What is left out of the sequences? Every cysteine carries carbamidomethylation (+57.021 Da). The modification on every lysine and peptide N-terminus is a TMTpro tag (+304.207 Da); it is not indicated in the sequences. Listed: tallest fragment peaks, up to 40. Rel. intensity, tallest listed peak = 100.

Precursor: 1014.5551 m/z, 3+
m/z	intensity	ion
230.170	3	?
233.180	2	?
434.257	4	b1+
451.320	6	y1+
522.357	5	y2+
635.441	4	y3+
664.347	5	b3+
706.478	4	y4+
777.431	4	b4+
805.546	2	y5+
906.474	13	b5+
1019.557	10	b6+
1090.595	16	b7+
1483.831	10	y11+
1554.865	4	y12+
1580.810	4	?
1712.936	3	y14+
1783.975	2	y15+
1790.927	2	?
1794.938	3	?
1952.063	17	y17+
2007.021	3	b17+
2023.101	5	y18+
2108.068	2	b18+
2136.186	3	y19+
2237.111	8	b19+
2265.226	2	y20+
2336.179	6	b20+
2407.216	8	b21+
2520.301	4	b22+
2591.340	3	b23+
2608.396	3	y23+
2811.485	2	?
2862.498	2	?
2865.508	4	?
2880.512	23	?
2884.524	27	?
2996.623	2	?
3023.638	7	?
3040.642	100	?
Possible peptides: {"ETELELAPAAGTAPLSETEVALAK + a sodium ion in place of a proton (+21.982 Da) (site open)": 0.90}
Protein: Microtubule-associated protein 4 (Map4, Q5M7W5)
Residues: 376-399

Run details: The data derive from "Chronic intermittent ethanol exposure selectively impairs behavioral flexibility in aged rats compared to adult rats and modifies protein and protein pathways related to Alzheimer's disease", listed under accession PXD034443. Biological source: Rattus norvegicus. Recorded for this sample: material: hippocampus; time: aged (70 weeks old at start); tmt mix: ethanol gavage and water gavage rats; fraction: 16. Protease for the digest: trypsin. Measured on Q Exactive HF.